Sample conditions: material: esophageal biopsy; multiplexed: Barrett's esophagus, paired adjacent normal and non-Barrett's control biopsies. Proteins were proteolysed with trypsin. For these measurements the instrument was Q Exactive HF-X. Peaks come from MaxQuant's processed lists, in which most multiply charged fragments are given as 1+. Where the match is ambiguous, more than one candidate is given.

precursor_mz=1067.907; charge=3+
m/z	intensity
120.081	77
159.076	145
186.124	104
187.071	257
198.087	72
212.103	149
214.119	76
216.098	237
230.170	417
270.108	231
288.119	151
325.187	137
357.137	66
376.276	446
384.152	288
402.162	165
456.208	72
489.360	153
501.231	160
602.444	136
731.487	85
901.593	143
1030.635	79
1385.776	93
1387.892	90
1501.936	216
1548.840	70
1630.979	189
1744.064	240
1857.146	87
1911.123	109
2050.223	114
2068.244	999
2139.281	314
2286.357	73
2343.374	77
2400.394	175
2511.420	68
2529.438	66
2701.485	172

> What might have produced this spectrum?
1) DATNVGDEGGFAPNILENK(tmt)EGLELLK(tmt), 99%

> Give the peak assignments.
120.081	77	Imm-F
159.076	145	a2
186.124	104	int(NV-CO)
187.071	257	b2
198.087	72	int(TN-H2O)
212.103	149	int(PN)
214.119	76	int(NV)
216.098	237	int(TN)
230.170	417	whole tag
270.108	231	b3-H2O
288.119	151	b3
325.187	137	int(PNI)
357.137	66	unassigned
376.276	446	y1
384.152	288	b4-H2O
402.162	165	b4
456.208	72	unassigned
489.360	153	y2
501.231	160	b5
602.444	136	y3
731.487	85	y4
901.593	143	y6
1030.635	79	y7
1385.776	93	unassigned
1387.892	90	y8
1501.936	216	y9
1548.840	70	unassigned
1630.979	189	y10
1744.064	240	y11
1857.146	87	y12
1911.123	109	unassigned
2050.223	114	y14-H2O
2068.244	999	y14
2139.281	314	y15
2286.357	73	y16
2343.374	77	y17
2400.394	175	y18
2511.420	68	y19-H2O
2529.438	66	y19
2701.485	172	y21

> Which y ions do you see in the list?
y1, y2, y3, y4, y6, y7, y8, y9, y10, y11, y12, y14, y15, y16, y17, y18, y19 and y21.